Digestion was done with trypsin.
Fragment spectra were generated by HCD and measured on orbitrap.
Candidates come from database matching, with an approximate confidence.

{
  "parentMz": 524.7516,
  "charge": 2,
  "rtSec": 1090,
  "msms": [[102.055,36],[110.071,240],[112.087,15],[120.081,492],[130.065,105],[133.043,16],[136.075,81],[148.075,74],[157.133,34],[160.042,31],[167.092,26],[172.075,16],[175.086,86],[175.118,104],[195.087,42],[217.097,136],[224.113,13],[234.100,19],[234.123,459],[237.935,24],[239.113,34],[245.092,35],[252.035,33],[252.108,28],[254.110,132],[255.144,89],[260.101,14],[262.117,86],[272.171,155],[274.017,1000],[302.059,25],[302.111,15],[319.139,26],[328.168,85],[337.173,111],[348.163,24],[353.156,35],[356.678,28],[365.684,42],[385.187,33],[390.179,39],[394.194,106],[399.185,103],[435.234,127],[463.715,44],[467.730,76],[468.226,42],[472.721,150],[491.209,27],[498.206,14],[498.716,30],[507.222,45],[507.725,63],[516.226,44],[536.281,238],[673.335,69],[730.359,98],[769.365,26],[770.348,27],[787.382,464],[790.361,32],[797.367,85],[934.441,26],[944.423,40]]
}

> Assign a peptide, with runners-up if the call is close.
NFGGHTYPR (99%)

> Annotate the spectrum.
- 110.071: H immonium
- 112.087: R-NH3 immonium
- 120.081: F immonium
- 136.075: Y immonium
- 167.092: internal-GH-CO
- 175.118: y1
- 195.087: internal-GH
- 234.123: a2
- 239.113: internal-HT
- 245.092: b2-NH3
- 252.108: internal-GGH
- 255.144: y2-NH3
- 262.117: b2
- 272.171: y2
- 302.111: b3-NH3
- 319.139: b3
- 328.168: y5-H2O²⁺
- 337.173: y5²⁺
- 353.156: internal-GGHT
- 356.678: y6-H2O²⁺
- 365.684: y6²⁺
- 385.187: y7-H2O²⁺
- 394.194: y7²⁺
- 435.234: y3
- 467.730: y8²⁺
- 536.281: y4
- 673.335: y5
- 730.359: y6
- 769.365: y7-H2O
- 770.348: y7-NH3
- 787.382: y7
- 934.441: y8

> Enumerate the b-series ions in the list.
b2 and b3.